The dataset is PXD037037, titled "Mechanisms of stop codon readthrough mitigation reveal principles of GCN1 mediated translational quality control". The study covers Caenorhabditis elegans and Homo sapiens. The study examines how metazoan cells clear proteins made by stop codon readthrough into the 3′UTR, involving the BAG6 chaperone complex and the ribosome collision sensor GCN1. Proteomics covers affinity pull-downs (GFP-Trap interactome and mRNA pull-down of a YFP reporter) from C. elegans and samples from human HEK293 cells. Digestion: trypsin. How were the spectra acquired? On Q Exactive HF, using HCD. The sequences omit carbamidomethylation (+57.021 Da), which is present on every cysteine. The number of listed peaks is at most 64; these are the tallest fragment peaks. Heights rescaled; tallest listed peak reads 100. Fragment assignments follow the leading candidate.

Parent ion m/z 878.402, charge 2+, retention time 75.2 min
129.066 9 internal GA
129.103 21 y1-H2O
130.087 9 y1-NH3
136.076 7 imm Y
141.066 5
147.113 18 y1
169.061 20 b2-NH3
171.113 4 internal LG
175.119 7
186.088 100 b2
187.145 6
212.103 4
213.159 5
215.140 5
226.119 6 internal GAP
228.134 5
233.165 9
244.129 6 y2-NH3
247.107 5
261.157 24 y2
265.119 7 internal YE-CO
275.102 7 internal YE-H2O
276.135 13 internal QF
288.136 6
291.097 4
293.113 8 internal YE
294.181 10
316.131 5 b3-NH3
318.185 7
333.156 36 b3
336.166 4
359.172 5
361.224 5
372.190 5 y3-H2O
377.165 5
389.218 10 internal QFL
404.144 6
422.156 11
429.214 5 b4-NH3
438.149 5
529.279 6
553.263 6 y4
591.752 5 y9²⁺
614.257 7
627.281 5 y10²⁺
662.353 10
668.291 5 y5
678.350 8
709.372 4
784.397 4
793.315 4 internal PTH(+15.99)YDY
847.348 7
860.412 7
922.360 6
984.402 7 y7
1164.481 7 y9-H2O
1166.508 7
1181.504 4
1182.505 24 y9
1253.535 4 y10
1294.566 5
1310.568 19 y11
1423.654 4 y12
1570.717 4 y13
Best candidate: GQFLGAPTH(+15.99)YDYENK (confidence 45%); or GQFLGAP(+15.99)THYDYENK (confidence 5%); or anything else (confidence 50%)
Observed mass: 1754.789 Da